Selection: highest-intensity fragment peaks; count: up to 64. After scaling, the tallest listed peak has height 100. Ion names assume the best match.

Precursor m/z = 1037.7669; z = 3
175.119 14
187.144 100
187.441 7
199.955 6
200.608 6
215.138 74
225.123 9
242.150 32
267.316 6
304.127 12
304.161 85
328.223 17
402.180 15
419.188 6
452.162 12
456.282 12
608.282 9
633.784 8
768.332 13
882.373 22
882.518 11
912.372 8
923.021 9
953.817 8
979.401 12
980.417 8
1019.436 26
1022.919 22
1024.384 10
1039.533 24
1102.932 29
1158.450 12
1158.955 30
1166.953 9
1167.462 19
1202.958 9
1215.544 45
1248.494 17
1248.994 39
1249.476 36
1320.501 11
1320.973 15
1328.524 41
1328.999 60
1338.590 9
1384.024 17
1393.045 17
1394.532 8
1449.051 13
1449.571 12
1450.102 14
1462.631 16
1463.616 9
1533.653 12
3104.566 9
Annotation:
175.119: y1
187.144: a2
215.138: b2
242.150: int. LQ
304.161: y2
328.223: b3
402.180: int. LQC[+57.0215]
419.188: y3
452.162: int. QC[+57.0215]Y
456.282: b4
608.282: y9++
768.332: y5
882.373: y6
979.401: y15++
1019.436: y7
1022.919: y16++
1102.932: y17++
1158.450: y18-NH3++
1158.955: y18-NH3++ M+1
1166.953: y18++
1167.462: y18++ M+1
1215.544: y9
1248.494: y19++
1248.994: y19++ M+1
1384.024: y21-NH3++
1533.653: y12
Possible sequences:
1) TILQC[+57.0215]YQC[+57.0215]SYC[+57.0215]TASC[+57.0215]PVHNYWDER [99%]
Modified residues: carbamidomethylation on C5, carbamidomethylation on C8, carbamidomethylation on C11 and carbamidomethylation on C15 | Calculated monoisotopic mass: 3110.2779 Da | Intensity explained: 63% | Protein match: Heterodisulfide reductase subunit C (hdrC, O66717) | Protein positions: 59-82 | Neutral mass: 3110.279 Da

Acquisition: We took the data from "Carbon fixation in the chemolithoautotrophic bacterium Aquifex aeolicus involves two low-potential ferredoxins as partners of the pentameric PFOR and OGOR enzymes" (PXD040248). Source species: Aquifex aeolicus. Sample conditions: strain: VF5; material: cells; medium: SME mineral medium with thiosulfate under H2/CO2; time: late exponential phase; extract: total protein extract (5% SDS), S-Trap digestion. Proteins were subjected to digestion with trypsin. Spectra were recorded on Q Exactive using HCD fragmentation.